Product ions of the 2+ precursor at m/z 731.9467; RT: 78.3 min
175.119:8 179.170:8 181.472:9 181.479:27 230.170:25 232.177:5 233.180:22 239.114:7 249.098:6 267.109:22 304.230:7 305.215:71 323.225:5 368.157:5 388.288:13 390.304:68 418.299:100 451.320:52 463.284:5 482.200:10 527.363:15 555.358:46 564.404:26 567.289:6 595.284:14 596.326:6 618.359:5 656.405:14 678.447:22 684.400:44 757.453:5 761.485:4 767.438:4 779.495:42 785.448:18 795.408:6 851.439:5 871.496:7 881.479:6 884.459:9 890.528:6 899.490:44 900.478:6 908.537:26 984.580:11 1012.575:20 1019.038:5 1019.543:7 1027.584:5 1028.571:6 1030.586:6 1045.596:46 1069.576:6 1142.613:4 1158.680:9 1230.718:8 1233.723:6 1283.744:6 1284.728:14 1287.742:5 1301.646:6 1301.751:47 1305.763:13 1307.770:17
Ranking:
  [TMTpro]-IHETNLK[TMTpro] (99%)
PTMs: a TMTpro tag on the N-terminus and a TMTpro tag on K7 | Formula: C53[13C]14H113N13[15N]4O18 | Error: -0.8 ppm | Intensity explained: 68% | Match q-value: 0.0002 | Observed mass: 1461.879 Da | Order not fixed by the main ion series: none
Ions assigned: {"y1": 451.320, "y2": 564.404, "y3": 678.447, "y4": 779.495, "y5": 908.537, "y6": 1045.596, "b1": 418.299, "b2": 555.358, "b3": 684.400, "b4": 785.448, "b5": 899.490, "b6": 1012.575, "y4-H2O": 761.485, "y5-H2O": 890.528, "y6-H2O": 1027.584, "y6-NH3": 1028.571, "b4-H2O": 767.438, "b5-H2O": 881.479, "a1": 390.304, "a2": 527.363, "a3": 656.405, "a4": 757.453, "a5": 871.496, "a6": 984.580, "int HE-CO": 239.114, "int HE-H2O": 249.098, "int HE": 267.109, "int HET": 368.157, "int HETN": 482.200, "intact tag": 305.215}

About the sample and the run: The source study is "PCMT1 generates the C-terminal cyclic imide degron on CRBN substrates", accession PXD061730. The study covers Homo sapiens and Mus musculus. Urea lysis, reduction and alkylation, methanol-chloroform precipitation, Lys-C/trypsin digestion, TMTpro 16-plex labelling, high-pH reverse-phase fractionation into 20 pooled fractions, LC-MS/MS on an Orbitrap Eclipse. Recorded for this sample: run type: fraction series; material: hippocampus; tmt channels: wild type and Crbn knockout mice (4 each); fraction: 10. Protein digestion was performed with trypsin. Setup: Orbitrap Eclipse, HCD.